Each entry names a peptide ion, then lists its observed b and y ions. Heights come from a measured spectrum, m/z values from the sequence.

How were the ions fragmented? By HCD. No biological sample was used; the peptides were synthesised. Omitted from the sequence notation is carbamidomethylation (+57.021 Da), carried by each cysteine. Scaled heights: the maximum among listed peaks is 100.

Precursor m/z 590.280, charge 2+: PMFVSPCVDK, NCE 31
• 147.113	31% y1
• 229.101	100% b2
• 262.140	14% y2
• 361.208	8% y3
• 376.169	28% b3
• 475.237	7% b4
• 521.239	5% y4
• 541.754	1% y9++
• 562.269	12% b5
• 618.292	51% y5
• 705.324	46% y6
• 804.392	29% y7
• 819.353	1% b7
• 918.421	1% b8
• 951.460	79% y8
• 1033.448	1% b9
• 1082.501	30% y9

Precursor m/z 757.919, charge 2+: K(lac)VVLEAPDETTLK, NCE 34
• 147.113	9% y1
• 260.197	7% y2
• 300.192	100% b2
• 361.245	12% y3
• 399.260	71% b3
• 402.211	2% y7++
• 462.292	21% y4
• 512.344	7% b4
• 591.335	21% y5
• 706.362	5% y6
• 712.424	3% b6
• 803.415	85% y7
• 874.452	70% y8
• 1003.494	56% y9
• 1116.578	75% y10
• 1215.647	93% y11
• 1314.715	10% y12

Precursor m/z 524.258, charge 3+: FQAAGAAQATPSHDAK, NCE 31
• 147.113	29% y1
• 218.150	30% y2
• 276.134	76% b2
• 279.138	24% y5++
• 327.664	25% y6++
• 333.177	11% y3
• 347.171	28% b3
• 378.188	8% y7++
• 413.706	3% y8++
• 418.208	11% b4
• 470.236	28% y4
• 475.230	44% b5
• 477.736	4% y9++
• 513.254	12% y10++
• 546.267	33% b6
• 548.773	4% y11++
• 557.268	22% y5
• 577.283	9% y12++
• 612.802	11% y13++
• 617.304	13% b7
• 648.321	11% y14++
• 654.321	100% y6
• 677.313	4% b14++
• 712.350	1% y15++
• 712.831	3% b15++
• 745.363	9% b8
• 755.368	45% y7
• 816.400	5% b9
• 826.405	53% y8
• 917.448	2% b10
• 954.464	14% y9
• 1025.501	22% y10
• 1096.538	1% y11
• 1153.560	9% y12

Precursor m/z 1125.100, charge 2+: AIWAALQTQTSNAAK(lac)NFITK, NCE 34
• 147.113	11% y1
• 185.128	20% b2
• 248.160	34% y2
• 361.245	14% y3
• 371.208	67% b3
• 442.245	100% b4
• 508.313	23% y4
• 513.282	94% b5
• 622.356	39% y5
• 626.366	30% b6
• 754.425	6% b7
• 822.472	36% y6
• 855.472	7% b8
• 893.509	30% y7
• 964.546	23% y8
• 1078.589	15% y9
• 1165.621	23% y10
• 1266.669	40% y11
• 1394.727	21% y12
• 1495.775	48% y13
• 1623.834	21% y14
• 1736.918	8% y15

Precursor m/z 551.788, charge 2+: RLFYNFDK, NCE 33
• 147.113	100% y1
• 262.140	58% y2
• 409.208	11% y3
• 417.261	40% b3
• 523.251	6% y4
• 580.324	38% b4
• 694.367	97% b5
• 841.436	31% b6
• 946.467	10% y7
• 956.462	98% b7

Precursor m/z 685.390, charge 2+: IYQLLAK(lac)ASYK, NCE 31
• 147.113	40% y1
• 277.155	54% b2
• 310.176	23% y2
• 334.684	1% y5++
• 370.203	6% y6++
• 397.208	33% y3
• 405.213	95% b3
• 426.745	5% y7++
• 468.245	54% y4
• 483.287	4% y8++
• 518.297	22% b4
• 530.805	1% b9++
• 612.337	1% b10++
• 628.848	1% y10++
• 631.381	2% b5
• 668.361	64% y5
• 702.419	4% b6
• 739.398	100% y6
• 852.483	85% y7
• 965.567	80% y8
• 1093.625	32% y9
• 1256.688	12% y10

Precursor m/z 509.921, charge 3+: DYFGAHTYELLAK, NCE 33
• 147.113	100% y1
• 218.150	89% y2
• 279.098	37% b2
• 331.234	27% y3
• 444.318	27% y4
• 487.769	74% y8++
• 523.287	11% y9++
• 551.798	58% y10++
• 573.361	12% y5
• 625.332	90% y11++
• 736.424	35% y6
• 837.472	74% y7
• 974.531	15% y8
• 1045.568	5% y9
• 1102.589	7% y10

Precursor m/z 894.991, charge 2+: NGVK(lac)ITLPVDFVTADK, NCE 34
• 147.113	8% y1
• 172.072	53% b2
• 262.140	8% y2
• 271.140	59% b3
• 333.177	9% y3
• 434.225	36% y4
• 471.256	44% b4
• 496.258	2% y9++
• 533.293	15% y5
• 584.340	3% b5
• 680.361	24% y6
• 685.388	2% b6
• 795.388	16% y7
• 837.969	2% y15++
• 894.457	2% y8
• 895.525	2% b8
• 991.509	100% y9
• 1104.594	22% y10
• 1205.641	53% y11
• 1318.725	28% y12
• 1518.841	13% y13

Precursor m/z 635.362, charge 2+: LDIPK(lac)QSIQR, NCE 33
• 175.119	10% y1
• 229.118	17% b2
• 303.178	3% y2
• 342.202	1% b3
• 416.238	2% y6++
• 416.262	2% y3
• 464.764	85% y7++
• 503.294	10% y4
• 521.306	7% y8++
• 631.352	21% y5
• 831.468	18% y6
• 928.521	100% y7
• 1041.605	6% y8
• 1156.632	4% y9

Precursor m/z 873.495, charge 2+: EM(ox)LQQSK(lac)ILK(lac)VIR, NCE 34
• 175.119	48% y1
• 277.085	41% b2
• 288.203	23% y2
• 387.271	32% y3
• 390.169	10% b3
• 518.228	3% b4
• 587.388	38% y4
• 700.472	46% y5
• 813.556	44% y6
• 1013.672	34% y7
• 1100.704	100% y8
• 1228.762	94% y9
• 1356.821	47% y10
• 1359.719	3% b10
• 1469.905	27% y11

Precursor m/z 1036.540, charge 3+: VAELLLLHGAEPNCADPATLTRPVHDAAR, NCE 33
• 175.119	16% y1
• 300.155	19% b3
• 317.193	28% y3
• 413.239	20% b4
• 526.324	25% b5
• 622.356	16% b12++
• 639.408	28% b6
• 702.889	100% y13++
• 765.400	9% y7
• 981.484	30% y18++
• 1081.524	9% y20++
• 1110.035	38% y21++
• 1178.564	37% y22++
• 1235.106	26% y23++
• 1291.648	11% y24++
• 1404.771	25% y13
• 1703.842	9% b16

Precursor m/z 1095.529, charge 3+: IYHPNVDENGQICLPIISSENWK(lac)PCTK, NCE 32
• 147.113	35% y1
• 248.160	56% y2
• 277.155	14% b2
• 313.158	6% b5++
• 414.214	12% b3
• 420.206	10% b7++
• 570.259	18% b10++
• 634.289	29% b11++
• 839.405	21% b7
• 1009.508	9% y16++
• 1082.490	6% b9
• 1134.525	45% y8
• 1267.570	100% b11
• 1380.654	30% b12
• 1439.197	24% b24++

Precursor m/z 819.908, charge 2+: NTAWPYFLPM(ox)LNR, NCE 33
• 175.119	13% y1
• 216.098	100% b2
• 287.135	38% b3
• 289.162	2% y2
• 402.246	3% y3
• 473.214	9% b4
• 583.805	6% y9++
• 646.334	23% y5
• 759.418	11% y6
• 906.487	12% y7
• 1069.550	8% y8
• 1166.603	71% y9
• 1350.655	3% b11
• 1352.682	6% y10